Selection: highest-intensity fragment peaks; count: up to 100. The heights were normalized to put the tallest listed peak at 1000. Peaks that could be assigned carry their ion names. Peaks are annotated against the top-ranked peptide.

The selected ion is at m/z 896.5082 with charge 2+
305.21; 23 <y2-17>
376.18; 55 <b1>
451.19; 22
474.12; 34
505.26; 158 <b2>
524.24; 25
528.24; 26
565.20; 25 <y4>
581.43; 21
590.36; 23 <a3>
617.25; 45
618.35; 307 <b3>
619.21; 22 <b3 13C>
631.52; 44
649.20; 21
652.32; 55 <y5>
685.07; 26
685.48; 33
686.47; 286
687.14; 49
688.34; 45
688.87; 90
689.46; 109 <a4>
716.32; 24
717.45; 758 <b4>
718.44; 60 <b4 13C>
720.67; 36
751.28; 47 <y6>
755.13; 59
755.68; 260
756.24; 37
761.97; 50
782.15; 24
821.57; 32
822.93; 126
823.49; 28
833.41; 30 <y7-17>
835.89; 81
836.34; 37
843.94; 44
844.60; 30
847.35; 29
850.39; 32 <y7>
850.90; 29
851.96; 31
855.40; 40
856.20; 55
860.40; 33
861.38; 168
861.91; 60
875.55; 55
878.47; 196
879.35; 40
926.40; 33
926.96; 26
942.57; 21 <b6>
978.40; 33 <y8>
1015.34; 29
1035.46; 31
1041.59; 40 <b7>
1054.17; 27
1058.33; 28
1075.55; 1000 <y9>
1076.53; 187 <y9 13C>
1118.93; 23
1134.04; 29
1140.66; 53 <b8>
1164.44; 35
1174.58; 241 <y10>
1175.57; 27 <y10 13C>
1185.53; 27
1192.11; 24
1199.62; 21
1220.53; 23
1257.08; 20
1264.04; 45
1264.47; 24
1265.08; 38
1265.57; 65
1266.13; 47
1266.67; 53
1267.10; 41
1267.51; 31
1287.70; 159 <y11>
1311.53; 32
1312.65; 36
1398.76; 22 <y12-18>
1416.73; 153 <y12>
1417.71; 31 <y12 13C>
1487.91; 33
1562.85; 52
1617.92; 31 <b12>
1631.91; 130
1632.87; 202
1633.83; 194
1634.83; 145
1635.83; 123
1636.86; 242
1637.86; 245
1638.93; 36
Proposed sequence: [TMTpro]-AELVPQVVSGWFR (secure, 99%)
Chemical formula: C78[13C]7H131N19[15N]2O21; Matched intensity: 45%; Backbone bonds with an ion: 10 of 12; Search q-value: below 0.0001; Source protein: Hydrolase (KY5_8030, A0A291QN98); Position in protein: 89-101; Species: Streptomyces formicae; Order taken from the database: G10-F12

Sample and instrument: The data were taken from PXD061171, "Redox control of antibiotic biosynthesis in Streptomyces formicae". The sample under study is from Streptomyces formicae. Sample conditions: material: whole-cell biomass; medium: SFM agar; time: 5 days growth. Proteins were digested with trypsin. Fragment spectra were generated by CID and measured on Orbitrap Eclipse. Fragment m/z values are accurate only to about 0.5.